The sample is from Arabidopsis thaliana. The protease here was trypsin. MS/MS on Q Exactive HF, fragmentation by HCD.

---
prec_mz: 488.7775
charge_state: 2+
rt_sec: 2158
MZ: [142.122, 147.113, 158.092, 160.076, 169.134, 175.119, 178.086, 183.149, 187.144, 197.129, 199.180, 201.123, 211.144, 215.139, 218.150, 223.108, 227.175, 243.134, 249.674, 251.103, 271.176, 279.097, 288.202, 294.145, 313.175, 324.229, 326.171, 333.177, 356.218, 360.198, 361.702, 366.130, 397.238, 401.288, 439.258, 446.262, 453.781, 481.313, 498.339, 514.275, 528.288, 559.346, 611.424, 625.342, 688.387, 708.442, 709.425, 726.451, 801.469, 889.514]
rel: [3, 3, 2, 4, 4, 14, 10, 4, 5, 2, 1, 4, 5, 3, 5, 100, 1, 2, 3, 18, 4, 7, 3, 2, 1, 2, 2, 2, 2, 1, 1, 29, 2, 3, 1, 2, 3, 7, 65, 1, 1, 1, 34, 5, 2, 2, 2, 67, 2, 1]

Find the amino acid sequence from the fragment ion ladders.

Given a precursor m/z of 488.7775 and a charge of 2+, the neutral mass equals 975.540 Da.

y series from the C-terminal end, starting value H2O + H+ (19.018):
y1 175.119: +156.101 = R
y2 288.202: +113.083 = L/I
y3 401.288: +113.086 = L/I
y4 498.339: +97.051 = P
y5 611.424: +113.085 = L/I
y6 726.451: +115.027 = D
y7 889.514: +163.063 = Y
MH+ - last y ion: 87.03 = S

b series (read from the N-terminus; start 1.007, a proton):
b2 251.103: +250.096 = tentatively S + Y, order unknown
b3 366.130: +115.027 = D

Sequence matched: SYDLPILR (theoretical mass 975.539 Da). Telling L from I takes more than these masses.

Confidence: 99%
Annotation: [(158.092, "y1-NH3"), (175.119, "y1"), (183.149, "internal LP-CO"), (199.180, "internal IL-CO"), (211.144, "internal LP"), (223.108, "a2"), (227.175, "internal IL"), (249.674, "y4++"), (251.103, "b2"), (271.176, "y2-NH3"), (279.097, "internal YD"), (288.202, "y2"), (324.229, "internal LPI"), (326.171, "internal DLP"), (366.130, "b3"), (401.288, "y3"), (439.258, "internal DLPI"), (481.313, "y4-NH3"), (498.339, "y4"), (611.424, "y5"), (708.442, "y6-H2O"), (709.425, "y6-NH3"), (726.451, "y6"), (889.514, "y7")]